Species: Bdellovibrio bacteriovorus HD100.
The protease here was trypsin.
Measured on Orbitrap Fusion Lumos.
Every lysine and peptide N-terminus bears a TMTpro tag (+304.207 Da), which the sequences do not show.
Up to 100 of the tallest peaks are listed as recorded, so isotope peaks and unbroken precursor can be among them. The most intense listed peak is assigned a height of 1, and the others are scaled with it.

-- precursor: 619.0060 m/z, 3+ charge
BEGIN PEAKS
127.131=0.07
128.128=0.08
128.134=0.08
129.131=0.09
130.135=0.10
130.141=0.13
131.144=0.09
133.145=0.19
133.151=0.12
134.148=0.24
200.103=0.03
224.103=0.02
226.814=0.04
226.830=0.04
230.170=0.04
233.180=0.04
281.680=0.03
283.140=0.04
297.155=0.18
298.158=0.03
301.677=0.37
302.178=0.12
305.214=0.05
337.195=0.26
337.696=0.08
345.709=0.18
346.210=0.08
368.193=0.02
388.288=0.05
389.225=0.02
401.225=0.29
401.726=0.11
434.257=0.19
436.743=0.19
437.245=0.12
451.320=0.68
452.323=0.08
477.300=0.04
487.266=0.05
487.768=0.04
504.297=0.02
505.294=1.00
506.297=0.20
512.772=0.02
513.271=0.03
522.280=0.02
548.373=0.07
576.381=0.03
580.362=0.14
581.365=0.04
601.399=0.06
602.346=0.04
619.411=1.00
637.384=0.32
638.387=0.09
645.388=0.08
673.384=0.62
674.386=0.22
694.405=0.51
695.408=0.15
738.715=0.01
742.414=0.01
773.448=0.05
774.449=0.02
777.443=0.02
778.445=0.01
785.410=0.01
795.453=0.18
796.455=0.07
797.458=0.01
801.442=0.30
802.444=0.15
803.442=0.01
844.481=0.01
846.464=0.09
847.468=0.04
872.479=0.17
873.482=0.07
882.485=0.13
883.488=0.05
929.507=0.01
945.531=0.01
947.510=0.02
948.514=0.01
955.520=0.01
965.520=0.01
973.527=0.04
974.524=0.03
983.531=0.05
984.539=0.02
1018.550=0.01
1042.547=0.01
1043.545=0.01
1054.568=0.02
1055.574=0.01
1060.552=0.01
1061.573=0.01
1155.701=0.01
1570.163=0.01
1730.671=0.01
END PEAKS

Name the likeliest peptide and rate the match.
EAPAQATSTGGEK [0.99]

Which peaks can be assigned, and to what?
reporter ion (127.13), reporter ion (128.13), reporter ion (128.13), reporter ion (129.13), reporter ion (130.14), reporter ion (130.14), reporter ion (131.14), reporter ion (133.15), reporter ion (133.15), reporter ion (134.15), int. AQ (200.10), y2-H2O²⁺ (281.68), int. PAQ (297.16), int. PAQ+i (298.16), intact tag (305.21), int. APAQ (368.19), y5-H2O²⁺ (389.23), b1 (434.26), y1 (451.32), y1+i (452.32), a2 (477.30), b2 (505.29), b2+i (506.30), y2 (580.36), y2+i (581.37), b3 (602.35), y3 (637.38), y3+i (638.39), a4 (645.39), b4 (673.38), b4+i (674.39), y4 (694.41), y4+i (695.41), a5 (773.45), a5+i (774.45), y5-H2O (777.44), y5-H2O+i (778.45), y5 (795.45), y5+i (796.46), y5+2i (797.46), b5 (801.44), b5+i (802.44), b5+2i (803.44), a6 (844.48), b6 (872.48), b6+i (873.48), y6 (882.49), y6+i (883.49), a7 (945.53), b7-H2O (955.52), y7-H2O (965.52), b7 (973.53), b7+i (974.52), y7 (983.53), y7+i (984.54), b8-H2O (1042.55), b8-H2O+i (1043.55), y8 (1054.57), y8+i (1055.57), b8 (1060.55)

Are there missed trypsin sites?
It has none.

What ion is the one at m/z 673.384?
Peak at m/z 673.384, assigned b4: the first 4 residues (EAPA), charge 1+.

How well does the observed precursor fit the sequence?
Against the calculated m/z of 619.0066, the error is -1.0 ppm.

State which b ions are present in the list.
b1, b2, b3, b4, b5, b6, b7 and b8.